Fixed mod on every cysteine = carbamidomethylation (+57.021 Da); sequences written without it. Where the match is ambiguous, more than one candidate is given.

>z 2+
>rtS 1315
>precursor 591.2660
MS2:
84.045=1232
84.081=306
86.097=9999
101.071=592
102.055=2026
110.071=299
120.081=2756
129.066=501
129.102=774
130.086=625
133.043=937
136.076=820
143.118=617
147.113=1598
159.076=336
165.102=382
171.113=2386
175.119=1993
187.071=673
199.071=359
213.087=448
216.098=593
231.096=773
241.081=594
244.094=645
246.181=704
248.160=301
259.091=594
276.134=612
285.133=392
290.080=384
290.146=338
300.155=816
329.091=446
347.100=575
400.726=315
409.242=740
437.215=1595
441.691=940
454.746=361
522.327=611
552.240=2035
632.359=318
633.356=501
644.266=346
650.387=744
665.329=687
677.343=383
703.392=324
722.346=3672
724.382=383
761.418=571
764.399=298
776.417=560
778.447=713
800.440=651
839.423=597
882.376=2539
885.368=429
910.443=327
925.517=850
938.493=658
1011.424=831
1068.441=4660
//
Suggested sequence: IGECGLDFDR (prob. 0.99)
Mods: only the fixed ones
Chemical formula: C49H76N14O18S
Mass error: -0.7 ppm
Cleavages seen: 9 of 9
Source protein: Deoxyribonuclease TATDN1 (TATDN1, Q6P1N9)
Organism: Homo sapiens
Order not shown by the fragments: none
Ions assigned:
84.045 Imm-E-H2O
86.097 Imm-L/I
102.055 Imm-E
120.081 Imm-F
133.043 Imm-C(cam)
143.118 a2
159.076 internal GE-CO
171.113 b2
175.119 y1
187.071 internal GE
290.080 internal EC
290.146 y2
300.155 b3
329.091 internal GEC-H2O
347.100 internal GEC
437.215 y3
441.691 y7(2+)
552.240 y4
665.329 y5
722.346 y6
882.376 y7
1011.424 y8
1068.441 y9

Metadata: Sample organism: Homo sapiens. Conditions of this sample: run type: fraction series; strain: Hep3B; material: cells; health: hepatocellular carcinoma; method: Q Exactive, data-dependent LC-MS/MS; fraction: fraction 22. Dissociation method: HCD.